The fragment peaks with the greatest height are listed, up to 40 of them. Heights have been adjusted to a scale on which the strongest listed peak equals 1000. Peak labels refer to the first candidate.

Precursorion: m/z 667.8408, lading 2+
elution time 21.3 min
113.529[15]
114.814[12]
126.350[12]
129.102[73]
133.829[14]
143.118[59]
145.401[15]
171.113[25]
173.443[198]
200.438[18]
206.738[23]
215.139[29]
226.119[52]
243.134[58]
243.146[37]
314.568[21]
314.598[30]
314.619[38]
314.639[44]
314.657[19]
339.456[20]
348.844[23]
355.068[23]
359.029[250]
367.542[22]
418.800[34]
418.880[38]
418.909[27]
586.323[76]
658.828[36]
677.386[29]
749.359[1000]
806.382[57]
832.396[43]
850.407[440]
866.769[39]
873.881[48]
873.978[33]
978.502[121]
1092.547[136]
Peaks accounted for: 749.359 y6+ | 850.407 y7+ | 978.502 y8+ | 1092.547 y9+ | 243.134 b2+ | 586.323 b5+ | 832.396 y7-H2O+ | 215.139 a2+ | 658.828 parent-H2O++ | 226.119 internal PQ | 243.146 internal NK
Best candidate: IENKTPQGREY 90%
PTMs: none
Molecular formula: C57H91N17O20
Theoretical neutral mass: 1333.6626 Da
Bonds covered: 4 of 10
Taxon: Homo sapiens
Stretches of unproven order: I1-E2, P6-Y11

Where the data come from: Sample: Homo sapiens. Protease: none. The mass spectrometer was Orbitrap Fusion.